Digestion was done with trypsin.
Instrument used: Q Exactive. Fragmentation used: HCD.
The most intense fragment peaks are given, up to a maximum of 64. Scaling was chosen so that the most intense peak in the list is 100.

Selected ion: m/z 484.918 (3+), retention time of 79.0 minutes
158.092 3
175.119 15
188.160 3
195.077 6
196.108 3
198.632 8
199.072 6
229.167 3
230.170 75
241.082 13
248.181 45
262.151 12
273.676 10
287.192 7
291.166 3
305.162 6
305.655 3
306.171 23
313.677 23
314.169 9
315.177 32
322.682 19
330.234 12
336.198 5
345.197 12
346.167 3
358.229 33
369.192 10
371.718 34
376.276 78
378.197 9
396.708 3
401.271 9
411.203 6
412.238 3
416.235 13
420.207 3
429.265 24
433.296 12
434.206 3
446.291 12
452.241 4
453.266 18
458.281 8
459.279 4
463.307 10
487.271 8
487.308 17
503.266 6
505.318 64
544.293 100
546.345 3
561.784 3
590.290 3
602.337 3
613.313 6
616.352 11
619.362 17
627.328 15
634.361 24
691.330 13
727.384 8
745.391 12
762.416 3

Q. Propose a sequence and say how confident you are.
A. [+229.1629]-QADM[+15.9949]QEEK[+229.1629]
P(correct): 99%

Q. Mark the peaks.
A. 376.276 -> y1, 505.318 -> y2, 634.361 -> y3, 762.416 -> y4, 358.229 -> b1, 429.265 -> b2, 544.293 -> b3, 691.330 -> b4, 487.308 -> y2-H2O, 616.352 -> y3-H2O, 745.391 -> y4-NH3, 412.238 -> b2-NH3, 627.328 -> b4-CH4SO, 330.234 -> a1, 401.271 -> a2, 230.170 -> tag ion

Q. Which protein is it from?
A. Puromycin-sensitive aminopeptidase (NPEPPS, P55786), residues 769 to 776.

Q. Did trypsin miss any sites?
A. There are none.

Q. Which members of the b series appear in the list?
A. b1, b2, b3 and b4.

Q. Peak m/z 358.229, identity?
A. The peak at m/z 358.229 belongs to b1, i.e. the first residue (Q), charge 1+.